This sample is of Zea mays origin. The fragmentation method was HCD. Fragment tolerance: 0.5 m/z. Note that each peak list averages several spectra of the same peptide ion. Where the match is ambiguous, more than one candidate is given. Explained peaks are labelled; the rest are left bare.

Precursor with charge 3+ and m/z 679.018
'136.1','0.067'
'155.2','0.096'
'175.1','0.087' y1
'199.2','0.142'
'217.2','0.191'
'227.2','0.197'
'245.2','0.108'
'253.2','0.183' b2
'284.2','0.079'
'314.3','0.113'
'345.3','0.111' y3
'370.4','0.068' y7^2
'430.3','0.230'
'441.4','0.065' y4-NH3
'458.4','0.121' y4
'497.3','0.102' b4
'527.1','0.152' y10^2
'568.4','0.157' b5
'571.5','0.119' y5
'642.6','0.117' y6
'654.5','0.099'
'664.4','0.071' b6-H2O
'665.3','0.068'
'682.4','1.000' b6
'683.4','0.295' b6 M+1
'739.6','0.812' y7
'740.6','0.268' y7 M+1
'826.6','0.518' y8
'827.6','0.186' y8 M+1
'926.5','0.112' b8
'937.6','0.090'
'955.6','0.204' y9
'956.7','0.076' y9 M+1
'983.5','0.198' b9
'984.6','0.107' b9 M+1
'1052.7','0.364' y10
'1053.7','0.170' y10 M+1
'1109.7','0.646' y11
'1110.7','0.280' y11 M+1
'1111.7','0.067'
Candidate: DHPFANPFGPESPALLGLR [0.99]
Mods: none
Formula: C94H139N25O26
Calculated monoisotopic mass: 2034.0323 Da
Share of listed intensity explained: 81%
Residues whose order the peaks leave open: D1-H2, P3-F4, P7-F8, G17-L18